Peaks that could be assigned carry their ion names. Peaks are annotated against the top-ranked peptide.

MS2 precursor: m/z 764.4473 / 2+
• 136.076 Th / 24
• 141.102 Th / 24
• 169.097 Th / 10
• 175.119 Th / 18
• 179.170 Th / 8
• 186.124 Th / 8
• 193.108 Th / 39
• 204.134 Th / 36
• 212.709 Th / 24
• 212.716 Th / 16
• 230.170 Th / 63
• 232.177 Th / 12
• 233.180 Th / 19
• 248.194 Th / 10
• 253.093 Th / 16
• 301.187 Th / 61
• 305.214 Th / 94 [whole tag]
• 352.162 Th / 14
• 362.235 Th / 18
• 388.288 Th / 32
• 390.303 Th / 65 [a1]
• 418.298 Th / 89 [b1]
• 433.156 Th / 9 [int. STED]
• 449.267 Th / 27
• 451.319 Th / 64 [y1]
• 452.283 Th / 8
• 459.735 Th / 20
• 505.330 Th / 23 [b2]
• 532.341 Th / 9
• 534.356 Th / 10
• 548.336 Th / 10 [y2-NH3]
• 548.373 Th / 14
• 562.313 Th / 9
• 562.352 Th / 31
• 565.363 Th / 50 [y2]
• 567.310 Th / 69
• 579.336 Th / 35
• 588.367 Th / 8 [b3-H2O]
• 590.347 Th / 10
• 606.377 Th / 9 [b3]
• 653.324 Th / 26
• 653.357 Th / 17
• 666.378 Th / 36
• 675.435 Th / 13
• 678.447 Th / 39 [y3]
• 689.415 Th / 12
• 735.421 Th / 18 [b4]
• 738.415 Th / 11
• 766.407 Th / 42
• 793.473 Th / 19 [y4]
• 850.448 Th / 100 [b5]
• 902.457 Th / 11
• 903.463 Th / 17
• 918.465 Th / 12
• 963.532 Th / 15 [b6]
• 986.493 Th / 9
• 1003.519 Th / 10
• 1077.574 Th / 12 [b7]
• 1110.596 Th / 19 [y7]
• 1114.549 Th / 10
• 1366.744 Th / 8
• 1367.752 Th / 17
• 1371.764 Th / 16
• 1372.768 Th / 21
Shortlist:
1. [+304.2071]-ISTEDINK[+304.2071] [99%]
Modifications: a TMTpro tag on the N-terminus and a TMTpro tag on K8; Formula: C54[13C]14H116N12[15N]4O22; Precursor mass error: -0.0 ppm; Explained intensity: 40%; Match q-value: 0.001; Neutral mass: 1526.880 Da; Residues the ladder does not order: none

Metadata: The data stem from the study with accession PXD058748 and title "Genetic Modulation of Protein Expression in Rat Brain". The sample under study is from Rattus norvegicus. Recorded for this sample: material: whole brain. Peptides were produced with trypsin as the protease. Peptides were fragmented with HCD and the spectra were recorded on Orbitrap Fusion.